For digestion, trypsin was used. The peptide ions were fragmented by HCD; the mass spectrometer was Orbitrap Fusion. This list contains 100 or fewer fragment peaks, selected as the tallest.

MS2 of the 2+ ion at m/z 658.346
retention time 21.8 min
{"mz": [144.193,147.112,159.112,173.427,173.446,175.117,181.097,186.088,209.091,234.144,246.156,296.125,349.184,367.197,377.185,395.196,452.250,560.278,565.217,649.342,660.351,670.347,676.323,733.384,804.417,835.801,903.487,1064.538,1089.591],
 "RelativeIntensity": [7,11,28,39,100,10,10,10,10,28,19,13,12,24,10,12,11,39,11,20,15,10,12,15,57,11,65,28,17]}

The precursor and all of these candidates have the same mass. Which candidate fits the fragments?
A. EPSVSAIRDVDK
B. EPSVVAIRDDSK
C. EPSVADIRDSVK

Answer: B (EPSVVAIRDDSK).

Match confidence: near certain
Identified fragments: 147.112 = y1, 234.144 = y2, 733.384 = y6, 367.197 = y6++, 804.417 = y7, 903.487 = y8, 452.250 = y8++, 1089.591 = y10, 209.091 = b2-H2O, 296.125 = b3-H2O, 395.196 = b4-H2O, 1064.538 = b10-H2O, 649.342 = parent-H2O++